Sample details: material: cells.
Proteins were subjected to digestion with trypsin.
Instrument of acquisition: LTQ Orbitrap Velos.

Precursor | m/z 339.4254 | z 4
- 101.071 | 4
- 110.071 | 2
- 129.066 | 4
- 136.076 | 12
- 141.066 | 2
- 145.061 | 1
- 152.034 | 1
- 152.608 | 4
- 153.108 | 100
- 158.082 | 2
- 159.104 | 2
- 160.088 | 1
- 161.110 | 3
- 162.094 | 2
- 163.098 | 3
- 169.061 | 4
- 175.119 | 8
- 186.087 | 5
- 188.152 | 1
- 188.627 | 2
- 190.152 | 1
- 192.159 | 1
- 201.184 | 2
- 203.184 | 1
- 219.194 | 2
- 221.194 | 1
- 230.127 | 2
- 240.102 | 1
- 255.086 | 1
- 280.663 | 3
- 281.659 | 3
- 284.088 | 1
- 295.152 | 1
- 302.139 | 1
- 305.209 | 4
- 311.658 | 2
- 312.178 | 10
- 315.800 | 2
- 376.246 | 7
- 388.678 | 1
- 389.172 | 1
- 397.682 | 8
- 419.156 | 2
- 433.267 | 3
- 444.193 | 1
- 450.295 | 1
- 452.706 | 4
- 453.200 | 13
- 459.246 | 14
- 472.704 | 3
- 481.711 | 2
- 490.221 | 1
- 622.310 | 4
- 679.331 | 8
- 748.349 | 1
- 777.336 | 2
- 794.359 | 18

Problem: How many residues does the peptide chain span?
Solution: A total of 8 residues.

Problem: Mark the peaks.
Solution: [(110.071, "imm(H)"), (175.119, "y1+"), (230.127, "y3++"), (295.152, "y2-NH3+"), (312.178, "y2+"), (376.246, "b1+"), (459.246, "y3+"), (481.711, "y7-NH3++"), (490.221, "y7++")]

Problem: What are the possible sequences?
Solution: (+304.21)-AC(+57.02)RM(+15.99)GFHR (0.95)

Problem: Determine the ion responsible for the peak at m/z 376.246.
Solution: Identity of m/z 376.246: b1+ - the first residue (A), charge 1+.

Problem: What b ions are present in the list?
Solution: b1.

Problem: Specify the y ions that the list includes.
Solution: y1, y2, y3 and y7.